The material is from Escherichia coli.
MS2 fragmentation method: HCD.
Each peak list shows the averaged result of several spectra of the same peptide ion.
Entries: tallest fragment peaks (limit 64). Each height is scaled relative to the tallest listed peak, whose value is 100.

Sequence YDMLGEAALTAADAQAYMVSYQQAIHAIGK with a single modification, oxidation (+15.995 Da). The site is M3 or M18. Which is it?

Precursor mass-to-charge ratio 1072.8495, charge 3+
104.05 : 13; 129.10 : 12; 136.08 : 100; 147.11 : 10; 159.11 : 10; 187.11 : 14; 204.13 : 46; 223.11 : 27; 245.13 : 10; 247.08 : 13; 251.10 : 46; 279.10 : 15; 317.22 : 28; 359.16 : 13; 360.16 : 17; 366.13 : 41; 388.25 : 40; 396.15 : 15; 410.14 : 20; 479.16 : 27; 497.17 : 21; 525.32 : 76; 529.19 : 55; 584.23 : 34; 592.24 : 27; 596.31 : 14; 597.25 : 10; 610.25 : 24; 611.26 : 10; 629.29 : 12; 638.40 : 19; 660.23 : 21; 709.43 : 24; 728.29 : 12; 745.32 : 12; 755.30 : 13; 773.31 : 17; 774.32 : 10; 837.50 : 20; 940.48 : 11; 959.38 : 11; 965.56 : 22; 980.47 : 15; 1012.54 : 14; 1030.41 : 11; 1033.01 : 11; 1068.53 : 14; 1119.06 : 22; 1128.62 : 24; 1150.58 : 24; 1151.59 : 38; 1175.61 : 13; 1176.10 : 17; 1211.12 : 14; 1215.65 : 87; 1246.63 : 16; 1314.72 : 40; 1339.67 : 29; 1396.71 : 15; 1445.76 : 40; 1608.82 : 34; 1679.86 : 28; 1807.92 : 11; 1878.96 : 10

Agreement with y(26)^2+ at 1339.67, y(13) at 1445.76 and y(14) at 1608.82 is found for M3 but not for M18. The modification is located at M3, i.e. YDM[Oxidation]LGEAALTAADAQAYMVSYQQAIHAIGK.

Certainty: high, 99%
Annotation: [(136.08, "Imm-Y"), (1215.65, "y(11)"), (525.32, "y(5)"), (204.13, "y(2)"), (251.10, "a(2)"), (388.25, "y(4)"), (1314.72, "y(12)"), (1445.76, "y(13)"), (1608.82, "y(14)"), (1339.67, "y(26)^2+"), (317.22, "y(3)"), (1679.86, "y(15)"), (1128.62, "y(10)"), (709.43, "y(7)"), (1119.06, "y(21)^2+"), (965.56, "y(9)"), (837.50, "y(8)"), (638.40, "y(6)"), (1176.10, "y(22)^2+ 13C"), (1246.63, "y(24)^2+"), (279.10, "b(2)"), (1211.12, "y(23)^2+"), (1068.53, "y(20)^2+"), (187.11, "y(2)-17"), (359.16, "int TAAD"), (1175.61, "y(22)^2+"), (104.05, "Imm-M"), (129.10, "y(1)-18"), (1033.01, "y(19)^2+"), (1807.92, "y(16)"), (1878.96, "y(17)"), (147.11, "y(1)"), (159.11, "y(3)^2+")]